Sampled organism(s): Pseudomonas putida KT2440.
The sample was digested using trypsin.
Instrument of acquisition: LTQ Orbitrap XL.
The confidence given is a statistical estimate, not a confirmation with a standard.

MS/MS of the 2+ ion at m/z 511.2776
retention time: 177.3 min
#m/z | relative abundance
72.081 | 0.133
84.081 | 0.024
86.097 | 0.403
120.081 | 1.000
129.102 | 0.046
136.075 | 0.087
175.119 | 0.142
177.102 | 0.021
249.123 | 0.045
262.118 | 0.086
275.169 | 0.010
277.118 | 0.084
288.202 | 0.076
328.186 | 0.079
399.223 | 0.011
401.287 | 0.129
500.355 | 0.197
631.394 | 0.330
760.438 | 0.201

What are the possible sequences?
GGFEMVLLR
Probability: 0.99

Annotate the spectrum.
72.08 (immonium V) | 86.10 (immonium L/I) | 120.08 (immonium F) | 175.12 (y1) | 249.12 (internal-FE-CO) | 262.12 (b3) | 277.12 (internal-FE) | 288.20 (y2) | 401.29 (y3) | 500.36 (y4) | 631.39 (y5) | 760.44 (y6)

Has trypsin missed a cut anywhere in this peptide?
It has none.

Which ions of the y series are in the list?
y1, y2, y3, y4, y5 and y6.